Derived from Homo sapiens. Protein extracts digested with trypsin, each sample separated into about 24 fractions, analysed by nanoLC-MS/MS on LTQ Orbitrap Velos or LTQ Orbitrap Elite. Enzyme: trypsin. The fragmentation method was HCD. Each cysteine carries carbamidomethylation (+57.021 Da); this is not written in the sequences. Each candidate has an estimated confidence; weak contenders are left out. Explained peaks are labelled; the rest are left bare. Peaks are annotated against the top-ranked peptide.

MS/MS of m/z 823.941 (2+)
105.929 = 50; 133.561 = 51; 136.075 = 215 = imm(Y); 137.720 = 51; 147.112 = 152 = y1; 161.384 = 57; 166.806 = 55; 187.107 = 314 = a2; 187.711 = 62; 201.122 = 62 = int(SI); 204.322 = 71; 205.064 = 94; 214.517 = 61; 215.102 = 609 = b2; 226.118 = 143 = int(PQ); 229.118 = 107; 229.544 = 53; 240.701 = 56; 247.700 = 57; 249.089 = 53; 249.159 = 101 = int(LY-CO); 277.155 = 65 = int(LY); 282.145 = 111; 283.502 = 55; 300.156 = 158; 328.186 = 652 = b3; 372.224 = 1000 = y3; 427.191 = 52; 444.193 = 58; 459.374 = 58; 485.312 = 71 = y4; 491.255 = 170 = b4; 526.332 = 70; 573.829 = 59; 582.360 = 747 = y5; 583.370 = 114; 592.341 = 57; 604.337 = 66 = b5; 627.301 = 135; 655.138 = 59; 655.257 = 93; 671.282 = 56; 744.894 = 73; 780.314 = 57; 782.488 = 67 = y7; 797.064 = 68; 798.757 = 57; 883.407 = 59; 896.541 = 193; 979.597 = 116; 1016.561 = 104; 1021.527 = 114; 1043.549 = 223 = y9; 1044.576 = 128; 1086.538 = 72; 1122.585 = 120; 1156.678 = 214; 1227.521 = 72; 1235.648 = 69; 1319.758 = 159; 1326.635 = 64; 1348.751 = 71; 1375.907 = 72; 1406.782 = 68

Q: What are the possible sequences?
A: DVLYLM[Oxidation]NSIPLPQK (99%)

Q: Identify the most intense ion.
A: The ion at m/z 372.224 is y3, corresponding to the last 3 residues (PQK), charge 1+.

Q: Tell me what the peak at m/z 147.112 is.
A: The ion observed at m/z 147.112 is y1. It represents the last residue (K), charge 1+.